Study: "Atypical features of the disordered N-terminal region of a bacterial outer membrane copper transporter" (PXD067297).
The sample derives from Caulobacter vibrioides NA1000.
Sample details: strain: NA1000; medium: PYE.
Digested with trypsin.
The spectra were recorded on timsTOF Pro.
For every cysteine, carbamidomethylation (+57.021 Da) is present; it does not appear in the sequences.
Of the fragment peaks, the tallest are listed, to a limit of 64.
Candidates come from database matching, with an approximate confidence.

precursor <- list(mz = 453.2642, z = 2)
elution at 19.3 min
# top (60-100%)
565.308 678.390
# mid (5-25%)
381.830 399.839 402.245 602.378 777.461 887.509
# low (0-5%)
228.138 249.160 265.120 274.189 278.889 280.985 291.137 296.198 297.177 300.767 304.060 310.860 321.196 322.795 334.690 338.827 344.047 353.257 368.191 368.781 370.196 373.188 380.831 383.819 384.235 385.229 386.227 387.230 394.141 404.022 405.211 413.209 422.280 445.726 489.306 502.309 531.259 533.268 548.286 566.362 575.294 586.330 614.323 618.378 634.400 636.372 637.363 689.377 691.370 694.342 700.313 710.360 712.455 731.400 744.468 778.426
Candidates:
  QVIYQVR [confident, 99%]
Mass error: +0.9 ppm; Bond coverage: 6 of 6; Source protein: O-antigen polymerase (CCNA_00164, A0A0H3C5B6); Taxon: Caulobacter vibrioides; Order not fixed by the main ion series: none
Explained peaks:
- 228.138: b2
- 274.189: y2
- 384.235: y3-18
- 402.245: y3
- 405.211: int(IYQ)
- 548.286: y4-17
- 565.308: y4
- 614.323: b5-18
- 678.390: y5
- 731.400: b6
- 777.461: y6